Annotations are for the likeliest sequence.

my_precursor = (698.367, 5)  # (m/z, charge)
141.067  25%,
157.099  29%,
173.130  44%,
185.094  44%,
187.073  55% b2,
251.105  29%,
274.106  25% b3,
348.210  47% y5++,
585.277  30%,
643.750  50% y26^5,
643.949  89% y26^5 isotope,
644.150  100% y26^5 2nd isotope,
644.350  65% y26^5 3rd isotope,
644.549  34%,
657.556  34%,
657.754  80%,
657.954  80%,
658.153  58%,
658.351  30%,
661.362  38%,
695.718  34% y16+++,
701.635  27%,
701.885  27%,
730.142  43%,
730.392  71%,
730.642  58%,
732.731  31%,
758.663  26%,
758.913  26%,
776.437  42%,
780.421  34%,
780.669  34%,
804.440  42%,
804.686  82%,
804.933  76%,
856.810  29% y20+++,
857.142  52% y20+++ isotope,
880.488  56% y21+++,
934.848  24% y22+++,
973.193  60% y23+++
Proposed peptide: ADSPSIDYAELLQHFEKVQNKHLEVRHQR
Chance of being right: 0.90
PTMs: none
Molecular formula: C153H239N47O47
Cleavages seen: 8 of 28
From protein: Protein VAC14 homolog (VAC14, Q08AM6)
Location: 741-769
Taxon: Homo sapiens
Observed mass: 3486.799 Da
Residues whose order the peaks leave open: A1-D2, P4-I6, E10-Q13, H14-E24, V25-R29

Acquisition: Sample source (organism): Homo sapiens. Digestion protease: trypsin. Note that fragmentation was by HCD.